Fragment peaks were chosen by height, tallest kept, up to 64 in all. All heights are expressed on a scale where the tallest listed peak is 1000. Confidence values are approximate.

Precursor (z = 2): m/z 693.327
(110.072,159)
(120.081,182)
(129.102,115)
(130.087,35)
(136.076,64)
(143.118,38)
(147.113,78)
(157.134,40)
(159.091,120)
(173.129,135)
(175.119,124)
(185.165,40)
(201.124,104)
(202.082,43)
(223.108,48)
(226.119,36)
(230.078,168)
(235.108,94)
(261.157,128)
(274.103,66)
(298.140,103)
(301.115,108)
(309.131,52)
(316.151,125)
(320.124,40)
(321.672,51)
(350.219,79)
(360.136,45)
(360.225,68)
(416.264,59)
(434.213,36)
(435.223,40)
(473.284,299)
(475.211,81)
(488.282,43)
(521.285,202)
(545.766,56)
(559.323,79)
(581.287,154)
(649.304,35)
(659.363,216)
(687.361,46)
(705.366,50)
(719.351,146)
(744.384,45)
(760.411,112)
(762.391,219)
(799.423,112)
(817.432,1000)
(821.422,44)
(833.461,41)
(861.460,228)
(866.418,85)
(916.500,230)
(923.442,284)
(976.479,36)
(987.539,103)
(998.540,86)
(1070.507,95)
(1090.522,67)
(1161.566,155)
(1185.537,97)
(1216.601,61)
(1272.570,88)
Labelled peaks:
| m/z | ion |
|---|---|
| 147.113 | y1 |
| 261.157 | y2 |
| 360.225 | y3 |
| 488.282 | y4 |
| 559.323 | y5 |
| 719.351 | y6 |
| 866.418 | y7 |
| 923.442 | y8 |
| 1070.507 | y9 |
| 1185.537 | y10 |
| 1272.570 | y11 |
| 201.124 | b2 |
| 316.151 | b3 |
| 129.102 | y1-18 |
| 130.087 | y1-17 |
| 298.140 | b3-18 |
| 649.304 | b6-18 |
| 173.129 | a2 |
| 320.124 | int DFG |
| 360.136 | int C(+57.02)AQ |
| 120.081 | imm. F |
Proposed peptides:
#1 LSDFGFC(+57.02)AQVNK	99%
Mods: carbamidomethylation on C7
Chemical formula: C61H92N16O19S
Calculated mass: 1384.6445 Da
Share of listed intensity explained: 29%
Protein: non-specific serine/threonine protein kinase (PAK4, A0A8V0Y955)
Species: Gallus gallus
Stretches of unproven order: none
Looks chimeric with: VIHGNPSGVDNAVGTWGGALR, 3+, precursor 693.02. Ions: y1 175.119, b3 350.219, y4 416.264, y5 473.284, b5 521.285, y6 659.363, b7 705.366, y7 760.411, b8 762.391, y8 817.432, b9 861.460, y9 916.500, b10 976.479, y10 987.539, b11 1090.522, b12 1161.566, y12 1216.601

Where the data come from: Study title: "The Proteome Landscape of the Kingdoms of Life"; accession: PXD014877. Sample conditions: organism: Gallus gallus; fraction: high-pH fraction 7. Enzymatic digestion was performed using trypsin. MS2 spectra: HCD, acquired on Q Exactive.